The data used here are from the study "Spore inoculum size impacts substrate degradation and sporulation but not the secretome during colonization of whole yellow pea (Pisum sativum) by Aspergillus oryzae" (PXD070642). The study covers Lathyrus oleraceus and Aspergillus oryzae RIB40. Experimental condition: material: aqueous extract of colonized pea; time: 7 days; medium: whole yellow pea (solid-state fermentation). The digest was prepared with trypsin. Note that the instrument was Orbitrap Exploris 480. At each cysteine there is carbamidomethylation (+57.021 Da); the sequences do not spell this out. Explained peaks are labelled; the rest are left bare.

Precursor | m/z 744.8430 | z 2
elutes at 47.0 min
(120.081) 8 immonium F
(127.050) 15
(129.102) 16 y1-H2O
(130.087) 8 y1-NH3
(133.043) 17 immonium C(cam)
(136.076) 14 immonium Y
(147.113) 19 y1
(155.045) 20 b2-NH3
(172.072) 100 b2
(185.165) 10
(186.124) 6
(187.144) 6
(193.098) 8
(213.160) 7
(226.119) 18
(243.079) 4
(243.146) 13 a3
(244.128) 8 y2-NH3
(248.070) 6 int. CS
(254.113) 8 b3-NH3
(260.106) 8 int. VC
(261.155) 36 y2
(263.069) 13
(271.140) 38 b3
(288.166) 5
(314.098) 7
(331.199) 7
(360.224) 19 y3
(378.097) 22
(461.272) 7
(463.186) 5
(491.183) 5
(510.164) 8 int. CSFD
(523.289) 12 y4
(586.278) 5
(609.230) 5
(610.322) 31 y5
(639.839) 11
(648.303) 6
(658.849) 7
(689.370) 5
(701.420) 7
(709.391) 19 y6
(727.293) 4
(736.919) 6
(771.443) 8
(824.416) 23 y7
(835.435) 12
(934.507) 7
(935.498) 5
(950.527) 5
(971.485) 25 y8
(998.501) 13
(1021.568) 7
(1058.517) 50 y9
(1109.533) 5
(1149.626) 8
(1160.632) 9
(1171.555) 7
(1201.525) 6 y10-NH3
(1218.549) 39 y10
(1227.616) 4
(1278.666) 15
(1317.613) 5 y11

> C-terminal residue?
K, that is, lysine.

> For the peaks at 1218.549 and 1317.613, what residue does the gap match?
They sit 99.064 apart, and that matches valine (V) (residue mass 99.068).

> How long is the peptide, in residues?
Number of residues: 13.

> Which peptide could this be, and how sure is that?
GNVCSFDVSYVNK
Certainty: 99%

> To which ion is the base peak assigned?
The annotation at m/z 172.072 is b2, which stands for the first 2 residues (GN), charge 1+.

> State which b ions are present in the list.
b2 and b3.

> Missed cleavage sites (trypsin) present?
No missed sites.

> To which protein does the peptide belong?
DNA, SC003 (AO090003000346, Q2ULM8, Aspergillus oryzae), residues 154 to 166.